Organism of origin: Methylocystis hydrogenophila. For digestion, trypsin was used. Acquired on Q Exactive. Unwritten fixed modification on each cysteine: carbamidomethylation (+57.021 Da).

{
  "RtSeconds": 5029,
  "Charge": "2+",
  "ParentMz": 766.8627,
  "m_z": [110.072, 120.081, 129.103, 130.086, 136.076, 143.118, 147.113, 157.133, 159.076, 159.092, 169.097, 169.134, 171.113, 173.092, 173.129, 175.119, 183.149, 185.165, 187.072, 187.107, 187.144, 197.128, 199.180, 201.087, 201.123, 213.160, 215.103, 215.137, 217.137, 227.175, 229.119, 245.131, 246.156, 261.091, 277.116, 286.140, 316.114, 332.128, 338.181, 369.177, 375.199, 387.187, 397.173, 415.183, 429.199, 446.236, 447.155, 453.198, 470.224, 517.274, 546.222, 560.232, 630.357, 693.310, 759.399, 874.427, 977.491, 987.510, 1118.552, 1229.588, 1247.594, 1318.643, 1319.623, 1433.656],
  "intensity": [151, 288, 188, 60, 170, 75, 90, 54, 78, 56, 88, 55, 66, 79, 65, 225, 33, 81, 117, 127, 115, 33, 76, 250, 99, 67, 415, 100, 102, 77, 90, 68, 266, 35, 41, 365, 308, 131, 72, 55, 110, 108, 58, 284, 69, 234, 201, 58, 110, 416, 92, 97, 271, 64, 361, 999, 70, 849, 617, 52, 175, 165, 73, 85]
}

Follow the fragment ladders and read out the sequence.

The 2+ precursor ion, m/z 766.8627, has neutral mass 1531.711 Da.

y ions: C-terminus first, starting mass water plus a proton (19.018):
y1 175.119: +156.101 = R
y2 246.156: +71.037 = A
y3 375.199: +129.043 = E
y4 446.236: +71.037 = A
y5 517.274: +71.038 = A
y6 630.357: +113.083 = L/I
y7 759.399: +129.042 = E
y8 874.427: +115.028 = D
y9 987.510: +113.083 = L/I
y10 1118.552: +131.042 = M
y11 1247.594: +129.042 = E
y ion 1433.656: +186.062 = a gap, perhaps W, or A + D, or E + G
Step from the final y ion to the whole peptide (MH+): 99.06 = V

b-ion ladder, read starting at the N-terminus, from a single proton (1.007):
b2 215.103: +214.096 = a gap, perhaps D + V
b3 286.140: +71.037 = A
b4 415.183: +129.043 = E
b5 546.222: +131.039 = M

Joining the ladders at b 215.103 and y 1433.656: 115.03 = D

This spectrum was matched to VDAEMLDEIAAEAR, which has a computed mass of 1531.719 Da. The mass differences alone cannot distinguish L from I.

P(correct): 0.99
Marked peaks:
y8 874.427
y9 987.510
y10 1118.552
y5 517.274
b2 215.103
b3 286.140
y7 759.399
DAE internal 316.114
b4 415.183
y6 630.357
y2 246.156
AE internal 201.087
y4 446.236
y1 175.119
DAEM internal 447.155
y11 1247.594
AEM internal 332.128
a2 187.107
DA internal 187.072
y3 375.199
a4 387.187
ML-CO internal 217.137
LD-CO internal 201.123
b5 546.222
LD internal 229.119
y13 1433.656
AE-CO internal 173.092
DA-CO internal 159.076
y8-NH3^2+ 429.199
ML internal 245.131
b4-H2O 397.173
y11-H2O 1229.588
EM internal 261.091